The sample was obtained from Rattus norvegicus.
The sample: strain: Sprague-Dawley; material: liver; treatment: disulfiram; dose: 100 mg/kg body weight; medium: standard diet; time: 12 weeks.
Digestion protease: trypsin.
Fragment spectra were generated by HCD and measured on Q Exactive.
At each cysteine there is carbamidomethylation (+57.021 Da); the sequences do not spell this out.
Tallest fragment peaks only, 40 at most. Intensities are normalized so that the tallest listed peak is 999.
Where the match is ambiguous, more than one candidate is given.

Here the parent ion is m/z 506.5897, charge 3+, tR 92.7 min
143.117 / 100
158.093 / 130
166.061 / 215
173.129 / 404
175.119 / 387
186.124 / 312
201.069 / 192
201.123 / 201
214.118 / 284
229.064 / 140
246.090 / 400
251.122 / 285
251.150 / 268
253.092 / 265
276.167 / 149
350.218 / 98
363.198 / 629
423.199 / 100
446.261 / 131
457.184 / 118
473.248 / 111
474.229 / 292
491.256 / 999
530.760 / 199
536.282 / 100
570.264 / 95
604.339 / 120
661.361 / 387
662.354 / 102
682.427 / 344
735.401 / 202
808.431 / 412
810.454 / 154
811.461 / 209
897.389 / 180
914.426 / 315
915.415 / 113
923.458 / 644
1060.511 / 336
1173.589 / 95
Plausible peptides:
1. MNVLHDFGIQSTR, probability 99%
Mods: none; Chemical formula: C65H104N20O20S; Error: +1.1 ppm; Explained intensity: 71%; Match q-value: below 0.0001; Protein: Glucose-6-phosphatase catalytic subunit 1 (G6pc1, P43428); Residues: 5-17; Measured neutral mass: 1516.747 Da
Matched peaks: 158.093 y1-NH3, 175.119 y1, 186.124 internal-NV-CO, 214.118 internal-NV, 229.064 b2-NH3, 246.090 b2, 251.150 internal-LH, 253.092 internal-HD, 276.167 y2, 350.218 internal-VLH, 363.198 y3, 457.184 internal-HDFG, 473.248 y4-H2O, 474.229 y4-NH3, 491.256 y4, 530.760 y9 2+, 604.339 y5, 661.361 y6, 808.431 y7, 897.389 b8-NH3, 914.426 b8, 923.458 y8, 1060.511 y9, 1173.589 y10